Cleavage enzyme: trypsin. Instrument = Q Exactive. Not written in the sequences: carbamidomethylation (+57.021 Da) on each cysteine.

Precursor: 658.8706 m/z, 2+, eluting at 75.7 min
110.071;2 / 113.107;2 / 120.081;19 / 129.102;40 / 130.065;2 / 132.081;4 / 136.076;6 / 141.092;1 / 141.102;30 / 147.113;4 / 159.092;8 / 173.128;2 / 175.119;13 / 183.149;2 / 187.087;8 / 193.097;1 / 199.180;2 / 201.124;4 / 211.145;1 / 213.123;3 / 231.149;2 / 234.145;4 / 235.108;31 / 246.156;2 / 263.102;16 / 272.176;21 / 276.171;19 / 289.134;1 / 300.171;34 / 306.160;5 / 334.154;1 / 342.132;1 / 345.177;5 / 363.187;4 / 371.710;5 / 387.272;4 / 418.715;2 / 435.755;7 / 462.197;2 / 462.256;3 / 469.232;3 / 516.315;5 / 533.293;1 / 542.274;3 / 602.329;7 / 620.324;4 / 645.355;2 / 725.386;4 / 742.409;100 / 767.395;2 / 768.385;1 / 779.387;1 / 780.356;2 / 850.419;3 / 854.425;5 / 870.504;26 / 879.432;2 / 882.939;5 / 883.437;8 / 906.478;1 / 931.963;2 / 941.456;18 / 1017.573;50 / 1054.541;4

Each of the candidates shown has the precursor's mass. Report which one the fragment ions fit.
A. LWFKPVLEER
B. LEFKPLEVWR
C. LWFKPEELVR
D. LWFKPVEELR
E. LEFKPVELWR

Answer: C
Count of matched b and y ions: 9 for A, 2 for B, 11 for C, 9 for D and 2 for E.

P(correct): 99%
Labelled peaks: y1 at 175.119 | y3 at 387.272 | y4 at 516.315 | y5 at 645.355 | y6 at 742.409 | y6++ at 371.710 | y7 at 870.504 | y7++ at 435.755 | y8 at 1017.573 | y9++ at 602.329 | b2 at 300.171 | y6-NH3 at 725.386 | a2 at 272.176 | internal FK at 276.171 | internal WF-CO at 306.160 | internal WF at 334.154 | internal PEEL at 469.232 | imm F at 120.081 | imm W at 159.092